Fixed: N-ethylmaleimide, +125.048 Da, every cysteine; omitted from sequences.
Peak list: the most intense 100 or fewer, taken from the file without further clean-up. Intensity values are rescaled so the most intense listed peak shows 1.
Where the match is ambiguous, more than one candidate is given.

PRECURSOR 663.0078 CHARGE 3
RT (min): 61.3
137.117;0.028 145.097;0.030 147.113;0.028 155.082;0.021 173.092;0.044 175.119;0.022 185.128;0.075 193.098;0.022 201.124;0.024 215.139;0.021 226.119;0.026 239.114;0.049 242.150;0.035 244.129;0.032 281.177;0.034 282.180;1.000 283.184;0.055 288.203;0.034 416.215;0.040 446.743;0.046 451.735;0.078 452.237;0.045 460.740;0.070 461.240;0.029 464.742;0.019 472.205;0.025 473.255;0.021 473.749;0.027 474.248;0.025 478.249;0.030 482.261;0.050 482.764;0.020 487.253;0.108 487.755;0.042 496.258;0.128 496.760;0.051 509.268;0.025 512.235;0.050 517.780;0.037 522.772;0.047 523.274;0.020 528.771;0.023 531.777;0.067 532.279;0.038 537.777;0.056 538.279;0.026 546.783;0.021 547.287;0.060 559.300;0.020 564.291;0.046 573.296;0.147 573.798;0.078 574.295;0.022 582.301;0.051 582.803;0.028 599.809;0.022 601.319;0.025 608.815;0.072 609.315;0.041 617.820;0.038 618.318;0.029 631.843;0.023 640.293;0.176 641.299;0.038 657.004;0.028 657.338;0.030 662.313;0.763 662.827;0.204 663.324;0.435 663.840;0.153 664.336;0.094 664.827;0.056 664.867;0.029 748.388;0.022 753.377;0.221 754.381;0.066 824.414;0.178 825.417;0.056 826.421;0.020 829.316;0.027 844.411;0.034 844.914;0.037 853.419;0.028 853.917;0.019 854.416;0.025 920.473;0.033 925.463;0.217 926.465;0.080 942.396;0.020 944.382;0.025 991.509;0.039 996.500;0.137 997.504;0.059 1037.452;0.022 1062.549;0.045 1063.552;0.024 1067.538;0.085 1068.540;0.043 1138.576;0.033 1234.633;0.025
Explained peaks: y2 = 282.180 | y6 = 753.377 | y8 = 925.463 | y7 = 824.414 | y5 = 640.293 | b11-H2O++ = 573.296 | y9 = 996.500 | b9++ = 496.258 | b9-H2O++ = 487.253 | y10 = 1067.538 | y8 isotope = 926.465 | b11-H2O++ isotope = 573.798 | b8-H2O++ = 451.735 | y1 = 185.128 | b12-H2O++ = 608.815 | b8++ = 460.740 | b10++ = 531.777 | y6 isotope = 754.381 | y9 isotope = 997.504 | y7 isotope = 825.417 | y2 isotope = 283.184 | b9++ isotope = 496.760 | b11++ = 582.301 | y4 = 512.235 | b2 = 239.114 | b10-H2O++ = 522.772 | b10 = 1062.549 | b8-H2O++ isotope = 452.237 | internal-TA = 173.092 | y10 isotope = 1068.540 | b9-H2O++ isotope = 487.755 | b12-H2O++ isotope = 609.315 | b7-H2O++ = 416.215 | b9 = 991.509 | y5 isotope = 641.299 | b12++ = 617.820 | b10++ isotope = 532.279 | b16-H2O++ isotope = 844.914 | internal-LQ = 242.150 | b16-H2O++ = 844.411 | y11 = 1138.576 | b8 = 920.473 | internal-TAA = 244.129 | prec-H2O+++ isotope = 657.338 | internal-TA-CO = 145.097 | b8++ isotope = 461.240 | b12++ isotope = 618.318 | b16++ = 853.419 | prec-H2O+++ = 657.004 | b11++ isotope = 582.803 | internal-TAA-H2O = 226.119 | b16++ 2nd isotope = 854.416 | internal-LQDD = 472.205 | b5 = 601.319 | b12 = 1234.633 | b10 isotope = 1063.552 | b6 = 748.388 | b11-H2O++ 2nd isotope = 574.295 | internal-TA-H2O = 155.082 | y7 2nd isotope = 826.421 | b10-H2O++ isotope = 523.274 | b16++ isotope = 853.917
Sequence: HTK(+8)PEFTAAATALQDDPR(+10)
ID confidence: 99%
Modifications: a heavy SILAC label on K3 and a heavy SILAC label on R18; Calculated monoisotopic mass: 1985.9926 Da; Mass error: +4.5 ppm; Explained intensity: 63%; Bonds covered: 13 of 17; Stretches of unproven order: H1-T2, K3-E5

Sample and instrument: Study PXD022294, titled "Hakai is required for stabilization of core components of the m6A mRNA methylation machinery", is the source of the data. The sample derives from Drosophila melanogaster. The sample: strain: S2R+; material: cells; silac mix: Hakai knockdown (heavy) vs lacZ control knockdown (light), forward. Cleavage enzyme: trypsin. Instrument used: Q Exactive Plus. Fragmentation used: HCD.